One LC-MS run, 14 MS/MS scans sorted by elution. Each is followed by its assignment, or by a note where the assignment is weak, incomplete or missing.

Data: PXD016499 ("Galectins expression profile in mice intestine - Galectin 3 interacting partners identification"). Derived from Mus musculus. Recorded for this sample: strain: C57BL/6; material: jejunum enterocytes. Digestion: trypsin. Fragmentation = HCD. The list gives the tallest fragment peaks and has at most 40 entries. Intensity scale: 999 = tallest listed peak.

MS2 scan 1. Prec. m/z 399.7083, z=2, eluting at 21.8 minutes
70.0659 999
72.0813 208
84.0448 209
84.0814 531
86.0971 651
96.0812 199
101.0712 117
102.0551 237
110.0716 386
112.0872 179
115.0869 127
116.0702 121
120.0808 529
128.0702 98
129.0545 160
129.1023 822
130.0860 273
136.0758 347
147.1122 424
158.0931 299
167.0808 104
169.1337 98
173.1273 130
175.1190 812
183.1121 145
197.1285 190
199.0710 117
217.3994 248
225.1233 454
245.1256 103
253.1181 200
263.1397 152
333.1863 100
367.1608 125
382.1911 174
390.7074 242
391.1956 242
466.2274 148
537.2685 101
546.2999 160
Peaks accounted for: Imm-P = 70.0659; y1 = 175.1190; a2 = 225.1233; y1-NH3 = 158.0931; prec-H2O^2 = 390.7074; prec-NH3^2 = 391.1956; Imm-E = 102.0551; Imm-E-H2O = 84.0448; Imm-V = 72.0813; b2 = 253.1181; a1 = 96.0812; Imm-R-NH3 = 112.0872; y5 = 546.2999; b4 = 466.2274; b3 = 367.1608; y2-NH3 = 245.1256; b5 = 537.2685; y3 = 333.1863
Leading candidate: (+26.02)-PENVASR, 90%

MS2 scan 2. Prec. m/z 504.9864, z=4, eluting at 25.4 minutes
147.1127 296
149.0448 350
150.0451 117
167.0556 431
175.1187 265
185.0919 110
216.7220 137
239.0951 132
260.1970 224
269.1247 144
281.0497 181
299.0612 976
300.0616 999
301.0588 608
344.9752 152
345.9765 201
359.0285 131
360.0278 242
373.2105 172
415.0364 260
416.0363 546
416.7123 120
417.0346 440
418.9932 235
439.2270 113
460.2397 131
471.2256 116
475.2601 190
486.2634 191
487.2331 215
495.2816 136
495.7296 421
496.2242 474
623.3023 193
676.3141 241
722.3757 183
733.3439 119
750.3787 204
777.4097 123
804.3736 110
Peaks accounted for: no assignments
Leading candidate: none found

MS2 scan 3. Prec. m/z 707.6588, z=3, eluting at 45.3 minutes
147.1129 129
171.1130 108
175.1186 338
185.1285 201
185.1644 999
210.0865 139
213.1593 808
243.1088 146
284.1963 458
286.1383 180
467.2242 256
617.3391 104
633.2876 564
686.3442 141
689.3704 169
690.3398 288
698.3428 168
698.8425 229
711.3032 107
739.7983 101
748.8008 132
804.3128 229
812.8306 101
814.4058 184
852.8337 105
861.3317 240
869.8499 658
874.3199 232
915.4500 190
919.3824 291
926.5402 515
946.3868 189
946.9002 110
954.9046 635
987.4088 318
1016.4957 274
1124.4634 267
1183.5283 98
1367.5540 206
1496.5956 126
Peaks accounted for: a2 = 185.1644; b2 = 213.1593; y13^2 = 869.8499; y15^2 = 954.9046; b3 = 284.1963; y1 = 175.1186; y7 = 987.4088; y14^2 = 919.3824; y8 = 1124.4634; y3 = 467.2242; y13-NH3^2 = 861.3317; y6 = 874.3199; y12-NH3^2 = 804.3128; y10 = 1367.5540; internal-LA = 185.1285; y15-NH3^2 = 946.3868; internal-NQ = 243.1088; y11^2 = 748.8008; y11 = 1496.5956; internal-AV = 171.1130; y12^2 = 812.8306; y11-H2O^2 = 739.7983
Leading candidate: VLAVNQENEHLM(+31.99)EDYER, 90%

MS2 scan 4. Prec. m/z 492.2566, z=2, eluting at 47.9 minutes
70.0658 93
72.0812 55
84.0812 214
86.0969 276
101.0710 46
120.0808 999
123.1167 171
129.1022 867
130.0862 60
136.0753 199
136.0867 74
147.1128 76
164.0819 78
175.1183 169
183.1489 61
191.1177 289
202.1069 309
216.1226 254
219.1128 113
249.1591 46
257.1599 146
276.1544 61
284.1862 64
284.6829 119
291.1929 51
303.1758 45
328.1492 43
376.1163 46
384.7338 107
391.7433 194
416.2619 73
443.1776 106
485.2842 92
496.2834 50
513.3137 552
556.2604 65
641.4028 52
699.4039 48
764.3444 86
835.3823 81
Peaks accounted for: no assignments
Leading candidate: no reliable match

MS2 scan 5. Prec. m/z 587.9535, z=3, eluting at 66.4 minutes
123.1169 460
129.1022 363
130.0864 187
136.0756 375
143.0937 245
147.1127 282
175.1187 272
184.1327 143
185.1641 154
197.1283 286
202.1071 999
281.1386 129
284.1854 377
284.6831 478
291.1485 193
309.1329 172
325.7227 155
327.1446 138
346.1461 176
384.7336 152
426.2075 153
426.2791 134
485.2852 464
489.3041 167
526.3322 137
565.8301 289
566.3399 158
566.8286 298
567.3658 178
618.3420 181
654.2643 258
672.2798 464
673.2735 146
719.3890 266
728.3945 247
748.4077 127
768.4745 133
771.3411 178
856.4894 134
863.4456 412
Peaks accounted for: b5 = 672.2798; y9 = 863.4456; y1-H2O = 129.1022; y1 = 147.1127; y7 = 719.3890; b5-H2O = 654.2643; y1-NH3 = 130.0864; y6 = 618.3420; b6 = 771.3411; b2-H2O = 309.1329; y5 = 489.3041; b3 = 426.2075; b2 = 327.1446
Leading candidate: (+42.01)-FHVMDVQGSTEASAIK, 85%; else another sequence or form, 15%

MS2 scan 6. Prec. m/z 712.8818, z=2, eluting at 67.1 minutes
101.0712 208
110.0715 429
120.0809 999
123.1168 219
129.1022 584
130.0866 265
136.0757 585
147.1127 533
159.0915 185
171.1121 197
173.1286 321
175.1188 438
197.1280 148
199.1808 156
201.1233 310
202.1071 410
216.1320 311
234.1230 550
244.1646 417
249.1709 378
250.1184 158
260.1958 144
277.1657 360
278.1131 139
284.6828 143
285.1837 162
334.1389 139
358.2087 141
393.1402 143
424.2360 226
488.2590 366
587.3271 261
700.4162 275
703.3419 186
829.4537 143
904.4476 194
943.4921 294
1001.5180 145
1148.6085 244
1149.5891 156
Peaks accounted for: no assignments
Leading candidate: no peptide assigned

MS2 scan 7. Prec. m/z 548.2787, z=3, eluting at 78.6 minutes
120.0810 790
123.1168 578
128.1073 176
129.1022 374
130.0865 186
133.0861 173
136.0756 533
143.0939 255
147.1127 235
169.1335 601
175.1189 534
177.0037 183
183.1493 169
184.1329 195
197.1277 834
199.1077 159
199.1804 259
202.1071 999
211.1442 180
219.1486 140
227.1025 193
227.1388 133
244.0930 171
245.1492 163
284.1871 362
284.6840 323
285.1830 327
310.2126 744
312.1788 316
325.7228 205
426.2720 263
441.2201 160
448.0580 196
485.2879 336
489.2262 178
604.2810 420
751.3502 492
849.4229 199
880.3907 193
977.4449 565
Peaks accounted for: b2 = 197.1277; Imm-F = 120.0810; b3 = 310.2126; a2 = 169.1335; y7 = 977.4449; y1 = 175.1189; Imm-Y = 136.0756; y5 = 751.3502; y4 = 604.2810; y2 = 312.1788; internal-ALLQ = 426.2720; y6 = 880.3907; internal-PE = 227.1025; y7^2 = 489.2262; internal-QD = 244.0930; y3 = 441.2201; internal-PE-CO = 199.1077
Leading candidate: (+26.02)-VALLQDPEFYEHR, 90%

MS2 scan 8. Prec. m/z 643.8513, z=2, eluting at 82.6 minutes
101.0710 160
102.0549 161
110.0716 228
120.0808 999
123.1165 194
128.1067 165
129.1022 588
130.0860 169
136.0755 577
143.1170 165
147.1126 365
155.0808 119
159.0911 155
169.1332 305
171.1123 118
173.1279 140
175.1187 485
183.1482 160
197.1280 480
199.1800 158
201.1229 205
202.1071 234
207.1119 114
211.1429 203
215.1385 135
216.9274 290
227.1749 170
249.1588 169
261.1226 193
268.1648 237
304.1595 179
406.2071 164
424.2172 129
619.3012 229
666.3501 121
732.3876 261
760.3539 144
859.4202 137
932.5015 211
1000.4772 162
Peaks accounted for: y1 = 175.1187; b2 = 197.1280; a2 = 169.1332; y6 = 732.3876; b3 = 268.1648; y5 = 619.3012; y8 = 932.5015; y2 = 304.1595; Imm-E = 102.0549; b5-H2O = 424.2172
Leading candidate: (+26.02)-IGASSLLSDIER, 85%; else another sequence or form, 15%

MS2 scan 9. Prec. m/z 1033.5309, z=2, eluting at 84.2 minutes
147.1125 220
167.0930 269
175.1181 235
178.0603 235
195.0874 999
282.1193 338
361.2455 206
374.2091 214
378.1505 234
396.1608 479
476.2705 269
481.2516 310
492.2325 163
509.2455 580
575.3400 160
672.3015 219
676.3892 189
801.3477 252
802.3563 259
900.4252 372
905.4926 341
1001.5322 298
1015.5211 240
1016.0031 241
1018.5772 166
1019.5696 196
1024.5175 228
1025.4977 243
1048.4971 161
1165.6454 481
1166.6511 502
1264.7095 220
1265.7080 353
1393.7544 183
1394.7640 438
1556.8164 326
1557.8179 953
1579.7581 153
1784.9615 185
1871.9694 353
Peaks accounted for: b2 = 195.0874; y13 iso1 = 1557.8179; b5 = 509.2455; y10 iso1 = 1166.6511; y10 = 1165.6454; b4 = 396.1608; y12 iso1 = 1394.7640; b8 = 900.4252; y11 iso1 = 1265.7080; y8 = 905.4926; b3 = 282.1193; y13 = 1556.8164; a5 = 481.2516; a2 = 167.0930; y4 = 476.2705; b7 iso1 = 802.3563; b7 = 801.3477; b4-H2O = 378.1505; prec-NH3^2 = 1024.5175; y1 = 147.1125; y11 = 1264.7095; y3 = 361.2455; y6 = 676.3892; y12 = 1393.7544; y9 = 1018.5772; y5 = 575.3400
Leading candidate: GHSNIYEVFLTQTVDTLK via the M+1 peak, 85%; else another sequence or form, 15%

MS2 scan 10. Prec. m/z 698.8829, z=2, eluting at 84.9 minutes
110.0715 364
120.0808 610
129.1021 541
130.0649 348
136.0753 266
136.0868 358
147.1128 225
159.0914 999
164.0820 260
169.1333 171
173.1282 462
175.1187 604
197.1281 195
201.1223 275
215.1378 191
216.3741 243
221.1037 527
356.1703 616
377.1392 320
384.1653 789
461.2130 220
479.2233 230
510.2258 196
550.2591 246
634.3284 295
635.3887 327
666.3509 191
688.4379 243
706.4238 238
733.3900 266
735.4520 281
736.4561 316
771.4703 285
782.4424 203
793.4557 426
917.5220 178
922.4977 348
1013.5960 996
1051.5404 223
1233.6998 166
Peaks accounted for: y9 = 1013.5960; b3 = 384.1653; a3 = 356.1703; y1 = 175.1187; b2 = 221.1037; Imm-H = 110.0715; a1 = 136.0868; Imm-Y = 136.0753; b1 = 164.0820; y6 = 688.4379; y11 = 1233.6998
Leading candidate: (+26.02)-HGYPIDLLLSSR, 35%; else another sequence or form, 65%

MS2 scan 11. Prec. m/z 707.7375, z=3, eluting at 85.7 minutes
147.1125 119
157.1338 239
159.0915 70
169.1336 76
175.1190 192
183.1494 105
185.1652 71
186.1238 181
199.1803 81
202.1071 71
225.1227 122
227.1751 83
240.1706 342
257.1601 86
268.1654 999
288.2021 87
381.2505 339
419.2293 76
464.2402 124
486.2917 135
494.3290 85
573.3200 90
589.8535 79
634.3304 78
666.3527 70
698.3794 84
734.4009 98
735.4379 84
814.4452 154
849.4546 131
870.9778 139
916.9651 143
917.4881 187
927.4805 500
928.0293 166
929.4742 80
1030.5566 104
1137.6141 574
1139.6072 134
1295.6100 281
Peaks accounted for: b2 = 268.1654; y10 = 1137.6141; y8 = 927.4805; a2 = 240.1706; b3 = 381.2505; internal-GK = 186.1238; y15^2 = 814.4452; y16^2 = 870.9778; y4 = 486.2917; y8^2 = 464.2402; y1 = 147.1125; y5 = 573.3200; internal-AGK = 257.1601; b4 = 494.3290; internal-IL = 227.1751; internal-IL-CO = 199.1803; internal-LSFA = 419.2293
Leading candidate: (+26.02)-IQILSFAGKPLPQESPIEK, 40%; else another sequence or form, 60%

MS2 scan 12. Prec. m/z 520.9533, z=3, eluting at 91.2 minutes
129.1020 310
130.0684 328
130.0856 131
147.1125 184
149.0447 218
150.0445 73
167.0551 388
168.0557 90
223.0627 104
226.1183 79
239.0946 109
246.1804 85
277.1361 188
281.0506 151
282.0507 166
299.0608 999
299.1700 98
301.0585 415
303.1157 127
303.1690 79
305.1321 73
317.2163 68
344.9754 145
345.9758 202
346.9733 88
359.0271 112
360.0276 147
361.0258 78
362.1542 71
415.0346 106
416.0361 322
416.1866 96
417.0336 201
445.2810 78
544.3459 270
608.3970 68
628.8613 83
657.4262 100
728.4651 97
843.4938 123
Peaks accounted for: a1 = 130.0684; y1-H2O = 129.1020; y5 = 544.3459; a2 = 277.1361; y1 = 147.1125; y1-NH3 = 130.0856; y8 = 843.4938; y6 = 657.4262; internal-VQA = 299.1700; y7 = 728.4651; y2 = 246.1804; y12^2 = 628.8613; y4 = 445.2810; b2 = 305.1321; b3 = 362.1542; y3 = 317.2163
Leading candidate: (+26.02)-MFGIDKDAIVQAVK, 85%; else another sequence or form, 15%

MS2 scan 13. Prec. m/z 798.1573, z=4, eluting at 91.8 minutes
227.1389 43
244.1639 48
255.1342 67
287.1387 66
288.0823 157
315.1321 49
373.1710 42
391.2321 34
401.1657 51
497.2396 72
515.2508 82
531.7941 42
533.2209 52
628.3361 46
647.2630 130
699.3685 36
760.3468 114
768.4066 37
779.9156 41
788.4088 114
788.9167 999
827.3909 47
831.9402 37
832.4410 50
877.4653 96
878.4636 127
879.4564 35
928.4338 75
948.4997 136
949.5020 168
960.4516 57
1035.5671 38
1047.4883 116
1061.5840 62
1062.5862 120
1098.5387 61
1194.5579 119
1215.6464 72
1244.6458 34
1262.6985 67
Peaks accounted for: b5 = 647.2630; b6 = 760.3468; y8 = 928.4338; y23^2 = 1215.6464; b2 = 255.1342; y10 = 1098.5387; b4 = 533.2209; y16^2 iso1 = 832.4410; y7 = 827.3909; a2 = 227.1389; y16^2 = 831.9402
Leading candidate: (+26.02)-LDYDNIPTVVFSHPPIGTVGLTEDEAVHK, 35%; else another sequence or form, 65%

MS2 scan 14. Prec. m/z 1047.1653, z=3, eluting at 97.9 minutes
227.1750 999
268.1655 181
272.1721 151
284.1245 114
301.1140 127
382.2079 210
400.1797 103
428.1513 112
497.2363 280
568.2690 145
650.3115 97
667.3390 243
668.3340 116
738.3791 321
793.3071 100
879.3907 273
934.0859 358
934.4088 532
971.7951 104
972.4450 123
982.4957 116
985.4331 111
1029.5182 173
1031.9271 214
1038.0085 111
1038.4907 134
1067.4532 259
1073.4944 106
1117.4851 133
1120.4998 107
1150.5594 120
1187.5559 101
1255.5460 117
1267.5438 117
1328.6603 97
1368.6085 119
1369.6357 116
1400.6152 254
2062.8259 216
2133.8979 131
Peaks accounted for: b2 = 227.1750; y25^3 = 934.0859; internal-PGIND = 497.2363; y18^2 = 1067.4532; y25^2 = 1400.6152; y17^2 = 1031.9271; internal-PGIN = 382.2079; internal-IPG = 268.1655; internal-PGINDA = 568.2690; y18 = 2133.8979; internal-NDA = 301.1140; y10 = 1255.5460; y3 = 428.1513; internal-GIND = 400.1797; y6 = 793.3071
Leading candidate: ILIPGINDAVAPVTDEEHALYDHIDFDM(+15.99), 65%; else ILIPGINDAVAPVTDEEHALYDH(+15.99)IDFDM, 25%